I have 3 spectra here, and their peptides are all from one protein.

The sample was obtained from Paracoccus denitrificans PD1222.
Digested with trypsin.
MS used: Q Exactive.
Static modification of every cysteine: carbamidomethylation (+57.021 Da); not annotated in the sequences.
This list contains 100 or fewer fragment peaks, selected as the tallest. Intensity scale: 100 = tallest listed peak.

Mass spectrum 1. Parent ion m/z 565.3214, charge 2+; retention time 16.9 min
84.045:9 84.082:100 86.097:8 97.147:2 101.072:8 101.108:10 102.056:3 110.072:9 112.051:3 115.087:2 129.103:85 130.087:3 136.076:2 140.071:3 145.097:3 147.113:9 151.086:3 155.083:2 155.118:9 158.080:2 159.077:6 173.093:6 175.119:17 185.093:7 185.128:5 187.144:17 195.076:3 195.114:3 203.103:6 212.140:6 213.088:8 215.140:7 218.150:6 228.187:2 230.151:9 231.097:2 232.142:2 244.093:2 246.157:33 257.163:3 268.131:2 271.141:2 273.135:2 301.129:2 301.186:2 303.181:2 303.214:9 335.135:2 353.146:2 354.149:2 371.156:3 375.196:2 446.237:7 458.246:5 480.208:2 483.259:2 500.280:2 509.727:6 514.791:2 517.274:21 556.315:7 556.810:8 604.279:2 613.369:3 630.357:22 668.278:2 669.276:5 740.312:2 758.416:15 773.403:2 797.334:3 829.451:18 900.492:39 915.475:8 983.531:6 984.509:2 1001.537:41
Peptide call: KTAAQIAAEAR (99%)
Labelled peaks: immonium E-H2O = 84.045, immonium K-NH3 = 84.082, immonium L/I = 86.097, immonium Q = 101.072, a1 = 101.108, immonium E = 102.056, internal-TA-CO = 145.097, internal-TA-H2O = 155.083, internal-TA = 173.093, y1 = 175.119, internal-IA = 185.128, b2-H2O = 212.140, b2 = 230.151, y2 = 246.157, internal-AAQ = 271.141, b3 = 301.186, y3 = 375.196, y4 = 446.237, b5-NH3 = 483.259, b5 = 500.280, y5 = 517.274, precursor-H2O++ = 556.315, precursor-NH3++ = 556.810, b6 = 613.369, y6 = 630.357, y7 = 758.416, y8 = 829.451, y9 = 900.492, y10-H2O = 983.531, y10-NH3 = 984.509, y10 = 1001.537

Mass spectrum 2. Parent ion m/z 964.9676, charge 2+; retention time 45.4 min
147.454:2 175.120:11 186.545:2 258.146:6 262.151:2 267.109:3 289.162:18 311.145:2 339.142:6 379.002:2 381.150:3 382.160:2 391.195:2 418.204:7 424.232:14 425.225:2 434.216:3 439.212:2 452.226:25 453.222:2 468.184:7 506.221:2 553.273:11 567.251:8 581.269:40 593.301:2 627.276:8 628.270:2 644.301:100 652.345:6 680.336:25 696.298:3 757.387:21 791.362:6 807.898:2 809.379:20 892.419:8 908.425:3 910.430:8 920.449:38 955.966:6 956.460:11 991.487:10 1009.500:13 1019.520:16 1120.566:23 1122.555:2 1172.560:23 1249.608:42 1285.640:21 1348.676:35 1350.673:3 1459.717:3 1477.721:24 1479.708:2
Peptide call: ISGGHEVETVYIPEENR (99%)
Labelled peaks: y1 = 175.120, b3 = 258.146, internal-HE = 267.109, y2 = 289.162, internal-SGGH = 339.142, internal-GGHE = 381.150, y3 = 418.204, a5 = 424.232, b5-H2O = 434.216, b5 = 452.226, a6 = 553.273, b6 = 581.269, y5-NH3 = 627.276, y5 = 644.301, a7 = 652.345, b7 = 680.336, y6 = 757.387, b8-H2O = 791.362, y13++ = 807.898, b8 = 809.379, b9-H2O = 892.419, y16++ = 908.425, b9 = 910.430, y7 = 920.449, precursor-H2O++ = 955.966, precursor-NH3++ = 956.460, b10-H2O = 991.487, b10 = 1009.500, y8 = 1019.520, y9 = 1120.566, b11 = 1172.560, y10 = 1249.608, b12 = 1285.640, y11 = 1348.676, y12-H2O = 1459.717, y12 = 1477.721

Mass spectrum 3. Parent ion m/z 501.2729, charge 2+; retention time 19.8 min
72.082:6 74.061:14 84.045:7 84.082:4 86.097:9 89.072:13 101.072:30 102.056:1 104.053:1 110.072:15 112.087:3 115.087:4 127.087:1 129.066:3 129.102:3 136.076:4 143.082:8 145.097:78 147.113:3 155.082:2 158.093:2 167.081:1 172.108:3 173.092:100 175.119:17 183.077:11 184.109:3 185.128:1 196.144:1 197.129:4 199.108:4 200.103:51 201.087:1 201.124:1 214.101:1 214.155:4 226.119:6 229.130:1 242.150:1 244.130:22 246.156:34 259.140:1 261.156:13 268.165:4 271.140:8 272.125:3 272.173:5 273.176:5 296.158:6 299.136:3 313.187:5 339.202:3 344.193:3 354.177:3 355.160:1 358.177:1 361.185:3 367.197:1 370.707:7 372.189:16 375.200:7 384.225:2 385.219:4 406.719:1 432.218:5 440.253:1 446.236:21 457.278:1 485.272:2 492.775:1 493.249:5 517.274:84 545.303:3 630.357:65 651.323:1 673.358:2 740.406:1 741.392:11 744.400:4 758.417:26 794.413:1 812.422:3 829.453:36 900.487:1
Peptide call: TAAQIAAEAR (99%)
Labelled peaks: a1 = 74.061, immonium E-H2O = 84.045, immonium L/I = 86.097, immonium Q = 101.072, immonium E = 102.056, immonium R-NH3 = 112.087, internal-AA-CO = 115.087, internal-AA = 143.082, a2 = 145.097, b2-H2O = 155.082, y1-NH3 = 158.093, internal-AQ-CO = 172.108, b2 = 173.092, y1 = 175.119, internal-AE-H2O = 183.077, internal-IA = 185.128, internal-AQ = 200.103, internal-AE = 201.087, internal-QI-CO = 214.155, b3-H2O = 226.119, y2-NH3 = 229.130, internal-QI = 242.150, b3 = 244.130, y2 = 246.156, y5++ = 259.140, internal-AAQ = 271.140, internal-AAE = 272.125, internal-AQI = 313.187, a4 = 344.193, b4-H2O = 354.177, b4-NH3 = 355.160, y3-NH3 = 358.177, y7-H2O++ = 370.707, b4 = 372.189, y3 = 375.200, internal-AAQI = 384.225, y8-NH3++ = 406.719, y4 = 446.236, a5 = 457.278, b5 = 485.272, y5 = 517.274, y6 = 630.357, y7-H2O = 740.406, y7-NH3 = 741.392, y7 = 758.417, y8-NH3 = 812.422, y8 = 829.453, y9 = 900.487

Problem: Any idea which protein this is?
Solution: Dual-specificity RNA methyltransferase RlmN (rlmN, A1B4Z8).

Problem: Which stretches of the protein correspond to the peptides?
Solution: ISGGHEVETVYIPEENR (108-124), KTAAQIAAEAR (380-390), TAAQIAAEAR (381-390).

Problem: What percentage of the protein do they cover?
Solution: Residue count: 28 covered of 391 total (7%).